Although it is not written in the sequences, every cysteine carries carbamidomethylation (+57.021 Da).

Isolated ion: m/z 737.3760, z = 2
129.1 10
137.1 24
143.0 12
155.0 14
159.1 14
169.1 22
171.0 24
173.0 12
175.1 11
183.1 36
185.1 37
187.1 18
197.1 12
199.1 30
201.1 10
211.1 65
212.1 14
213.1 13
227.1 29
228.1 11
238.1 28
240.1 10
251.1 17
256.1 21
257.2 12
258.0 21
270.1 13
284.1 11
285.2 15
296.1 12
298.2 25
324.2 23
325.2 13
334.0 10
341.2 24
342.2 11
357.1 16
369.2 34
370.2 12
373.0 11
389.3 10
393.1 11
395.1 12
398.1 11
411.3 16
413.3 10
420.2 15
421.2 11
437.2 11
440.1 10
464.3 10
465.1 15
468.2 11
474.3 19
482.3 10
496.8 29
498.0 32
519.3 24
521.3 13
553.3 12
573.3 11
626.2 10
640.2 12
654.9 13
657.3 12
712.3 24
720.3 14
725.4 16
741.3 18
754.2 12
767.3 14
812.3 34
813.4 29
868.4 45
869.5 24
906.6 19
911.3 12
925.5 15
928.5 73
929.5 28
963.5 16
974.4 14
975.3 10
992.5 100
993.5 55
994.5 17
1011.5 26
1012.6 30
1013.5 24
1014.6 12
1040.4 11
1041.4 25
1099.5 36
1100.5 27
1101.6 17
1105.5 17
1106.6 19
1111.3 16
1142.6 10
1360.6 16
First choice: unidentified

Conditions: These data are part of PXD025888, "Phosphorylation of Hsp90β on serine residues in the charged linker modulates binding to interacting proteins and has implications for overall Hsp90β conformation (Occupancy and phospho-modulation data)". The sample was prepared from Homo sapiens. The mass spectrometer was Orbitrap Fusion. Fragment masses are of low resolution, good to about 0.5 m/z.